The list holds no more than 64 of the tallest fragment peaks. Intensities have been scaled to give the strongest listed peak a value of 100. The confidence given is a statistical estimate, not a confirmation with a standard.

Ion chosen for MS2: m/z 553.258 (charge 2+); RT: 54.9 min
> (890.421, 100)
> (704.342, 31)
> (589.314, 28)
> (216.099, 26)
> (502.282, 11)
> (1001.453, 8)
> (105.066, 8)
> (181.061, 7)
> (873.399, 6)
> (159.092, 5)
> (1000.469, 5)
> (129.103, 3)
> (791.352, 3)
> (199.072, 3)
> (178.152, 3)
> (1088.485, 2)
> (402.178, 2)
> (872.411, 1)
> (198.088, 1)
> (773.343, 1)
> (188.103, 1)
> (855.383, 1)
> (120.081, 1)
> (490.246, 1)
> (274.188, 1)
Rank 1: SQWDSPMRV
Probability correct: 99%
Other possibilities: none found
Bond coverage: 5 of 8
From protein: Intermembrane lipid transfer protein VPS13B (VPS13B, Q7Z7G8)
Location: 2961-2969
Measured neutral mass: 1104.501 Da
Residues the ladder does not order: S1-Q2, P6-M7, R8-V9
Labelled peaks: 159.092 imm(W), 188.103 a2, 198.088 b2-H2O, 199.072 b2-NH3, 216.099 b2, 274.188 y2, 402.178 b3, 502.282 y4, 589.314 y5, 704.342 y6, 872.411 y7-H2O, 873.399 y7-NH3, 890.421 y7, 1000.469 y8-H2O, 1001.453 y8-NH3

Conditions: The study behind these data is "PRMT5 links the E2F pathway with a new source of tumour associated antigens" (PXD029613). The sample was taken from Homo sapiens. Sample conditions: strain: HCT116; material: colon cancer cells. There was no protease digestion in this experiment. Spectra from Orbitrap Fusion Lumos.